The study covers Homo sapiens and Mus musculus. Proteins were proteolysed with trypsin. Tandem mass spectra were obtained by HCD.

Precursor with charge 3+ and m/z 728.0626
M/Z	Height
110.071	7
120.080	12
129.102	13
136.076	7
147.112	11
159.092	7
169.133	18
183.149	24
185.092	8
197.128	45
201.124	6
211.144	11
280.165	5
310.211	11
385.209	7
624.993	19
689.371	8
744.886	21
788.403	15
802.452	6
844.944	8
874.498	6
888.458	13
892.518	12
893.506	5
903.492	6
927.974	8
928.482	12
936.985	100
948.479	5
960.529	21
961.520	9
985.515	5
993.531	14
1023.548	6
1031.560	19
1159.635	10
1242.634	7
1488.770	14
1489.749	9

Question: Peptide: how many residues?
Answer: Residue count: 20.

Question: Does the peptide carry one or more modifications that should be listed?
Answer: No, none.

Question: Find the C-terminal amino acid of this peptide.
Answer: K, that is, lysine.

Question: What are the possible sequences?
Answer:
1. VPLPSLSPTMQAGTIARWEK (confidence 0.99)

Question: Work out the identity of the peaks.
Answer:
936.985,y17++
197.128,b2
183.149,int. PL-CO
960.529,y8
744.886,y13++
1031.560,y9
624.993,y17+++
169.133,a2
788.403,y14++
1488.770,y13
993.531,y18++
888.458,y16++
129.102,y1-H2O
892.518,b9
928.482,y17-NH3++
310.211,b3
147.112,y1
211.144,int. PL
1159.635,y10
927.974,y17-H2O++
689.371,y5
844.944,y15++
185.092,int. PS
385.209,int. PSLS
159.092,imm. W
874.498,b9-H2O
802.452,y6
201.124,int. SL
1023.548,b10
903.492,y7